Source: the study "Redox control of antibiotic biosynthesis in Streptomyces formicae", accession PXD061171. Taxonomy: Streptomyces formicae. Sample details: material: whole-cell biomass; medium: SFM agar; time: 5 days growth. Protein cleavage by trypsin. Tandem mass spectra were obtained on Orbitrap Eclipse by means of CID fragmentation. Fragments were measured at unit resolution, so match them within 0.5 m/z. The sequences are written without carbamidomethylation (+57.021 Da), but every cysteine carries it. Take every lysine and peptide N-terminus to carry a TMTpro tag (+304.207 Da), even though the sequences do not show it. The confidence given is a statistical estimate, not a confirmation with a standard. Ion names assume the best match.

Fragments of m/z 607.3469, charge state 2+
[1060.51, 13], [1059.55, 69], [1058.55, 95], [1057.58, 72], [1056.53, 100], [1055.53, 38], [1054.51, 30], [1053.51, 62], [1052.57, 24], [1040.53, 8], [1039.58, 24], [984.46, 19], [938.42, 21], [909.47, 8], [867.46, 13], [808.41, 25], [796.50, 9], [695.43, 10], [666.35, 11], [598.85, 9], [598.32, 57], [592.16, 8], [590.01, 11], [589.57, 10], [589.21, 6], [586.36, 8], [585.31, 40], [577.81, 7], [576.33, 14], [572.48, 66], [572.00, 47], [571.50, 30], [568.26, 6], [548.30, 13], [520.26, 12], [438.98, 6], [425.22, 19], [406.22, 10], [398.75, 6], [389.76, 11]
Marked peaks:
406.22,b_1
520.26,a_3
548.30,b_3
598.32,precursor-H2O^2
666.35,y_6
695.43,b_4
796.50,b_5
808.41,y_8
867.46,b_6
938.42,b_7
1039.58,b_8
1040.53,b_8+i
Shortlist:
#1 TAAFTAATR, probability 99%
Formula: C47[13C]7H89N13[15N]2O16
Calculated mass: 1212.6787 Da
Mass error: +0.4 ppm
Explained intensity: 20%
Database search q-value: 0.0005
Protein match: Antibiotic biosynthesis monooxygenase (KY5_4705, A0A291QE38)
Protein positions: 22-30
Taxon: Streptomyces formicae
Observed mass: 1212.679 Da
Order not fixed by the main ion series: none